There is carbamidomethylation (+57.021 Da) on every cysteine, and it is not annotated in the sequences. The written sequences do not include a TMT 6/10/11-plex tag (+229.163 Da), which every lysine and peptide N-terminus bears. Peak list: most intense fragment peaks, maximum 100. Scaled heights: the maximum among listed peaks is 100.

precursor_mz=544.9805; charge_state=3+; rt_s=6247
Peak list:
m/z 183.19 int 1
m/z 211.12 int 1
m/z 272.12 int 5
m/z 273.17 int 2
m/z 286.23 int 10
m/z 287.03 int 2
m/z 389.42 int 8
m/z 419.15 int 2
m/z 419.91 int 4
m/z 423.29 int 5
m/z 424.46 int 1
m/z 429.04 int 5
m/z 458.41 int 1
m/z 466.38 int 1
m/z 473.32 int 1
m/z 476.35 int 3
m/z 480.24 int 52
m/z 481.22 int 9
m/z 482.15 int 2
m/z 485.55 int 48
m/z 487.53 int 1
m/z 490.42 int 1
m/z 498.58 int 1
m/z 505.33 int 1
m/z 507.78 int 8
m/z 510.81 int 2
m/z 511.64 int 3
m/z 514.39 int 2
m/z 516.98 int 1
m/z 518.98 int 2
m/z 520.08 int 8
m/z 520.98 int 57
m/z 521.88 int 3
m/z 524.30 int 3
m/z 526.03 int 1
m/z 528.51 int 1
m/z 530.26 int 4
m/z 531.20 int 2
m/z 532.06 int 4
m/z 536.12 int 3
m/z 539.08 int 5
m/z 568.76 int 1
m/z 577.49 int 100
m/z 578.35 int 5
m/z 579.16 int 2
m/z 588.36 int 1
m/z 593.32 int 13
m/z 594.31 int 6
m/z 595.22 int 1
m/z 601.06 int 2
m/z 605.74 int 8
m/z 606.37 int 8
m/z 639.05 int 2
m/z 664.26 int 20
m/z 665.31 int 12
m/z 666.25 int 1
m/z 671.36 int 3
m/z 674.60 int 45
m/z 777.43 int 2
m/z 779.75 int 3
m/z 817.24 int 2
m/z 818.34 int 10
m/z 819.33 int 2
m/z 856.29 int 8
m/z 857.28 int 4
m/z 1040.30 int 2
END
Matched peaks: b10²⁺ 577.49, b9²⁺ 520.98, y5 480.24, b8²⁺ 485.55, b12²⁺ 674.60, y7 664.26, y6 593.32, y3 286.23, y5 isotope 481.22, b7 856.29, b11²⁺ 605.74, y8²⁺ 389.42, y6 isotope 594.31, y4 423.29, b7 isotope 857.28, y12-H2O²⁺ 530.26, b7-H2O²⁺ 419.91, b4 671.36, b8-H2O²⁺ 476.35, b14²⁺ 779.75, y4 isotope 424.46
Call: VNIDGGAIALGHPLG [very strong]
Mods: only the fixed ones; Theoretical neutral mass: 1631.9198 Da; Precursor mass error: -0.1 ppm; Cleavages seen: 8 of 14; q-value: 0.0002; From protein: Acetyl-CoA acetyltransferase, cytosolic (Acat2, Q8CAY6); Species: Mus musculus; Neutral mass: 1631.920 Da; Order not shown by the fragments: V1-D4, G5-A7, P13-L14

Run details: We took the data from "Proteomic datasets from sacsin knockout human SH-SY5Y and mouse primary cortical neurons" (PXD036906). The sample analysed here came from Mus musculus. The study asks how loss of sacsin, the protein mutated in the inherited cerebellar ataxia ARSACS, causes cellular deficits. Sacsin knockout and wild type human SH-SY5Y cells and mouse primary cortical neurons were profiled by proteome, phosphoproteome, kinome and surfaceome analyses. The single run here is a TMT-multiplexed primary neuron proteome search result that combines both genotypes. Proteins were subjected to digestion with trypsin. Note that fragmentation was by CID. Fragment tolerance: 0.5 m/z.